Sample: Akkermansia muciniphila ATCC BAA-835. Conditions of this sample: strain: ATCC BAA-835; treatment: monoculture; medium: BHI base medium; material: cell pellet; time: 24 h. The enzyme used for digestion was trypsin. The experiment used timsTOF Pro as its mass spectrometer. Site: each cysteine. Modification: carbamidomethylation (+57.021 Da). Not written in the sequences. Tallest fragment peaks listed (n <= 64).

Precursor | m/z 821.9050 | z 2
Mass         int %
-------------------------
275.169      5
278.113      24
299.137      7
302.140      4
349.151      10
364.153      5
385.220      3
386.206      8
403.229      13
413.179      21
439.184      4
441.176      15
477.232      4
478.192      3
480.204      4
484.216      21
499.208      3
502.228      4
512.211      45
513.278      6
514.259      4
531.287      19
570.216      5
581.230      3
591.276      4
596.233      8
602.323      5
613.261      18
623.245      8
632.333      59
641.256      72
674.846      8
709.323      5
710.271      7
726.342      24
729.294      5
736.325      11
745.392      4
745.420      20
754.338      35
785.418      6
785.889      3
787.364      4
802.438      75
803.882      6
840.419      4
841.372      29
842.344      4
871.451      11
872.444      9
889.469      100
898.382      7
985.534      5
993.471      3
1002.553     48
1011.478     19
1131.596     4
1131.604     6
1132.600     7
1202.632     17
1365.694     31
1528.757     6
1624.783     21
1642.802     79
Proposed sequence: GGYYAELSGLTQQQK
P(correct): 0.99
Close rivals: none in contention
Mass error: -2.7 ppm | Matched intensity: 87% | Backbone bonds with an ion: 12 of 14 | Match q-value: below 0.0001 | Measured neutral mass: 1641.795 Da | Residues whose order the peaks leave open: Q14-K15
Fragment matches:
  275.169 y2
  403.229 y3
  531.287 y4
  632.333 y5
  745.420 y6
  802.438 y7
  889.469 y8
  1002.553 y9
  1131.604 y10
  1202.632 y11
  1365.694 y12
  1528.757 y13
  278.113 b3
  441.176 b4
  512.211 b5
  641.256 b6
  754.338 b7
  841.372 b8
  898.382 b9
  1011.478 b10
  385.220 y3-H2O
  386.206 y3-NH3
  513.278 y4-H2O
  514.259 y4-NH3
  785.418 y7-NH3
  871.451 y8-H2O
  872.444 y8-NH3
  985.534 y9-NH3
  674.846 y12-NH3++
  623.245 b6-H2O
  736.325 b7-H2O
  993.471 b10-H2O
  413.179 a4
  484.216 a5
  613.261 a6
  726.342 a7
  1642.802 parent
  477.232 internal YAEL
  1132.600 y10 13C